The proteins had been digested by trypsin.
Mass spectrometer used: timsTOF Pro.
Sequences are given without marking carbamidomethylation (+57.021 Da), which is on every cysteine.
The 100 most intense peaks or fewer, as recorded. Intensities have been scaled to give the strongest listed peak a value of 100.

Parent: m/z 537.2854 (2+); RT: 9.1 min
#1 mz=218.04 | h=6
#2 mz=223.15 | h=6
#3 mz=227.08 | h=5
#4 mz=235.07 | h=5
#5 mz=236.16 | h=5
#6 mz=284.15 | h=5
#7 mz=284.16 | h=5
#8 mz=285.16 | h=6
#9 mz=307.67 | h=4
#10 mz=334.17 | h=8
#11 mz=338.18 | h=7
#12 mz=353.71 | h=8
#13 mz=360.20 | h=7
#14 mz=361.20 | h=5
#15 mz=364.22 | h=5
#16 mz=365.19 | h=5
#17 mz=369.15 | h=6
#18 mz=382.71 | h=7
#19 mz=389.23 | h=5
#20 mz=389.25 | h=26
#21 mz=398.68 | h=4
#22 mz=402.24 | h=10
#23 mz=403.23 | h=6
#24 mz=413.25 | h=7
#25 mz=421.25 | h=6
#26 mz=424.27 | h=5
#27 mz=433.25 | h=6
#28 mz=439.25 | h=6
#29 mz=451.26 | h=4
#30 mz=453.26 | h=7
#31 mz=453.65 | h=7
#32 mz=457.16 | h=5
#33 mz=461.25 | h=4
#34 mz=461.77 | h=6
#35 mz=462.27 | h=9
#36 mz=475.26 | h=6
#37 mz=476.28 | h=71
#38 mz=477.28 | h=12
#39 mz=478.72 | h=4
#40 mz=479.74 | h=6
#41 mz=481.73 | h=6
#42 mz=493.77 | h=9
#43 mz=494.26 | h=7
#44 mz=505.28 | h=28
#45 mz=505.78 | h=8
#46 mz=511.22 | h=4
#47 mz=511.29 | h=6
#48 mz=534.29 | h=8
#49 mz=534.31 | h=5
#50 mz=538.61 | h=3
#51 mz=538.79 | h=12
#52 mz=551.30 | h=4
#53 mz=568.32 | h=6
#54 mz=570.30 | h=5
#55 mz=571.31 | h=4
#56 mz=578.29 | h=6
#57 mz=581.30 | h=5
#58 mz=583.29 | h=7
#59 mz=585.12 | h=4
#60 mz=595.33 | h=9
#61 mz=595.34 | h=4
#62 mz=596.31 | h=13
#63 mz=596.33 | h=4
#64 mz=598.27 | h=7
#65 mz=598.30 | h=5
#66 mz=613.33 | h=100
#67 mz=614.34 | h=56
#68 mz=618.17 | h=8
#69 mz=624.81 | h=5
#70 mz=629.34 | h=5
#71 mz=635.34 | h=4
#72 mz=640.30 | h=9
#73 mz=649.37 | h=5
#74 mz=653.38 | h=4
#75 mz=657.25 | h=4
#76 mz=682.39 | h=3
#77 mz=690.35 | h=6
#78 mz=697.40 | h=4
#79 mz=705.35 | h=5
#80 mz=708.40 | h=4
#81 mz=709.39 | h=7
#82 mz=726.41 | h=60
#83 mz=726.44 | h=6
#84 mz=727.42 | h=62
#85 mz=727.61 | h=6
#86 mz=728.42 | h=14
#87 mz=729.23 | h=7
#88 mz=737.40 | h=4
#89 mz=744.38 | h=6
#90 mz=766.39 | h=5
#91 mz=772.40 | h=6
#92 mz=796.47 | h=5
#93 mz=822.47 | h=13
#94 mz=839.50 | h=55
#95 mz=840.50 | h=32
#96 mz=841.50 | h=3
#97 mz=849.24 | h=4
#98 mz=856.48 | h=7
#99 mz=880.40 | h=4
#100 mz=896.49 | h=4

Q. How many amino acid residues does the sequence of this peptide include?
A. 9 amino acid residues.

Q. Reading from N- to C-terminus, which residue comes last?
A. Arginine, i.e. R.

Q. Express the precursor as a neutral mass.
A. Using (m/z − 1.00728) × 2, the mass is 1072.556 Da.

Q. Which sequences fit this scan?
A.
- SM[+15.9949]ILHSITR: 99%

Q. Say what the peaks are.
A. y3 389.25, y4 476.28, y5 613.33, y6 726.44, y7 839.50, y8++ 493.77, b2 235.07, b4 461.25, b5 598.30, y5-H2O 595.33, y5-NH3 596.31, y6-H2O 708.40, y6-NH3 709.39, y7-NH3 822.47, b3-CH4SO 284.16, b6-H2O++ 334.17, a5 570.30, internal LHS 338.18, internal ILHS 451.26, y4 M+1 477.28, y5-H2O M+1 596.33, y5 M+1 614.34, y7 M+1 840.50, y7 M+2 841.50

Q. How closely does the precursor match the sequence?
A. Since the calculated m/z is 537.2922, the error works out to -12.7 ppm.